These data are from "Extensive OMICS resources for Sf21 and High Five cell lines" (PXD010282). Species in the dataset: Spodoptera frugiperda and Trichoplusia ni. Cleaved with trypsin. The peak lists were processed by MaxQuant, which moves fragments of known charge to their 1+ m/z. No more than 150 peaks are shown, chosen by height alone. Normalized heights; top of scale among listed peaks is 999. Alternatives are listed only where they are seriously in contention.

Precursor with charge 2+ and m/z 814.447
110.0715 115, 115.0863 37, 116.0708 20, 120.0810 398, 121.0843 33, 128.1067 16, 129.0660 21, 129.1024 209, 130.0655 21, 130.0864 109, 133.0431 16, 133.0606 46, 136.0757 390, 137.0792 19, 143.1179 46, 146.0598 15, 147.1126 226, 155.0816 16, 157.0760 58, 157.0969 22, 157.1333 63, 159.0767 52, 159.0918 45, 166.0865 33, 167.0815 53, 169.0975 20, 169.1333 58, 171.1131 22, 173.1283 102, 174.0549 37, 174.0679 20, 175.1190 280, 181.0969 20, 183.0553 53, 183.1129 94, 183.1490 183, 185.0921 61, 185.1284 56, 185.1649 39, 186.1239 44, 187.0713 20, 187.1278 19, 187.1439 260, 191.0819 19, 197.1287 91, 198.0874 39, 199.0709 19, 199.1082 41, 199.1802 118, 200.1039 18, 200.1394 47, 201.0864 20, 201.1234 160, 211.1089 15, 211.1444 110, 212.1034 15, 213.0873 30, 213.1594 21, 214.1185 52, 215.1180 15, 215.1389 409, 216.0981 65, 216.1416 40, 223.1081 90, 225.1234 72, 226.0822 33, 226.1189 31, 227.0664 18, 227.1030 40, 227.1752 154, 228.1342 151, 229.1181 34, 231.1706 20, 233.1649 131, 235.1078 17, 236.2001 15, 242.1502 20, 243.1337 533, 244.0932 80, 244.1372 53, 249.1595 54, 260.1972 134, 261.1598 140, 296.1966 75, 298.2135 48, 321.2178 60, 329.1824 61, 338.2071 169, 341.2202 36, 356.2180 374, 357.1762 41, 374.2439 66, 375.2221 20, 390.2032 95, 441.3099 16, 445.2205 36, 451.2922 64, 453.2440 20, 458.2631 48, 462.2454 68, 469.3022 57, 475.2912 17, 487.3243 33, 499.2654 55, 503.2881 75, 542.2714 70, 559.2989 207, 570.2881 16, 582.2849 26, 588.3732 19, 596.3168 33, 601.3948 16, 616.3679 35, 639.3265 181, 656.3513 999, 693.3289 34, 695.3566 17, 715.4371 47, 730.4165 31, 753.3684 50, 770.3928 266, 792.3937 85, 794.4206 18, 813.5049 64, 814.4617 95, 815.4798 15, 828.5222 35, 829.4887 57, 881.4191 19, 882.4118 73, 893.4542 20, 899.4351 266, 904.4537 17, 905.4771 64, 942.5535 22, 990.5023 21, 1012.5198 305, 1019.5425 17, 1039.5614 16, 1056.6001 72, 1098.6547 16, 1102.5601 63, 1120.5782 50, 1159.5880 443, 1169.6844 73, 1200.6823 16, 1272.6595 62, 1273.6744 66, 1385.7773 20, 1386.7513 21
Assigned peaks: 120.08 imm F | 121.08 imm F iso1 | 159.09 imm W | 175.12 y1 | 199.18 int. IL-CO | 212.10 int. NP | 215.14 a2 | 216.10 int. EN-CO | 216.14 a2 iso1 | 225.12 b2-H2O | 226.08 int. EN-H2O | 227.18 int. IL | 233.16 int. LF-CO | 243.13 b2 | 244.09 int. EN | 244.14 b2 iso1 | 261.16 int. LF | 338.21 b3-H2O | 356.22 b3 | 357.18 int. LEN | 374.24 int. LLF | 390.20 int. FLE | 441.31 a4 | 445.22 y3-NH3 | 451.29 b4-H2O | 462.25 y3 | 469.30 b4 | 487.32 int. ILLF | 503.29 int. LFLE | 542.27 y4-NH3 | 559.30 y4 | 588.37 a5 | 616.37 b5 | 639.33 y5-NH3 | 656.35 y5 | 753.37 y6-NH3 | 770.39 y6 | 881.42 y7-H2O | 882.41 y7-NH3 | 899.44 y7 | 1012.52 y8 | 1159.59 y9
Assignment: EILLFLENPPPW[Trp->Kynurenin]R
Match probability: 90%
Mods: oxidation to kynurenine on W12 | Elemental formula: C78H118N18O20 | Monoisotopic mass: 1626.8770 Da | Matched intensity: 54% | Backbone bonds with an ion: 10 of 12 | Observed mass: 1626.879 Da